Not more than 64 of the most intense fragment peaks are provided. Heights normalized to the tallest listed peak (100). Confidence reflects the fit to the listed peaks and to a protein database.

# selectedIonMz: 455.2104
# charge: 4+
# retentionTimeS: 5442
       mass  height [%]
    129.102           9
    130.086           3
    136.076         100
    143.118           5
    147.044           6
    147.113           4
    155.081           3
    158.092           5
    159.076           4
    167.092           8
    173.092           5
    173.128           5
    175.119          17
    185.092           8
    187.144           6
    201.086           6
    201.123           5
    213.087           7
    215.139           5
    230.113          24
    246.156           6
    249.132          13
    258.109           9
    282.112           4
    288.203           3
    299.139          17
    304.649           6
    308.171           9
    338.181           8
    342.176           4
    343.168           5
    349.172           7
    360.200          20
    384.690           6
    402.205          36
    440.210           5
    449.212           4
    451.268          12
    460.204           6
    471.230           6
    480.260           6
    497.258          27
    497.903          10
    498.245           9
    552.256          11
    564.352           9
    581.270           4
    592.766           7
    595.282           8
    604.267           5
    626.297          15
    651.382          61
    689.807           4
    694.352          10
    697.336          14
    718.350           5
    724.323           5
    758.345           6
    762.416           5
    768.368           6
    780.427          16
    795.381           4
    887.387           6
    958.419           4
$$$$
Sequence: YYLH(+57.02)SAEEAAEHNAR
Certainty: 55%
Next best: (+57.02)-YYLHSAEEAAEHNAR 35%; something unlisted 10%
Same sequence; the site is what is uncertain.
Observed mass: 1816.812 Da
Marked peaks for the leading candidate: 136.076 -> Y immonium; 158.092 -> y1-NH3; 159.076 -> internal-SA; 173.092 -> internal-AE-CO; 175.119 -> y1; 201.086 -> internal-AE; 246.156 -> y2; 249.132 -> y4²⁺; 299.139 -> a2; 304.649 -> y5-H2O²⁺; 308.171 -> internal-LH(+57.02); 343.168 -> y3-NH3; 349.172 -> y6²⁺; 360.200 -> y3; 384.690 -> y7²⁺; 440.210 -> b3; 449.212 -> y8²⁺; 460.204 -> y12³⁺; 497.258 -> y4; 497.903 -> y13³⁺; 552.256 -> y14³⁺; 592.766 -> y11²⁺; 626.297 -> y5; 689.807 -> y12²⁺; 697.336 -> y6; 768.368 -> y7

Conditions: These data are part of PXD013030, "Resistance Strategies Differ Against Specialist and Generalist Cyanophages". Recorded for this sample: organism: Synechococcus; treatment: cyanophage infection. Digestion of the proteins employed trypsin. These are HCD spectra acquired on Q Exactive.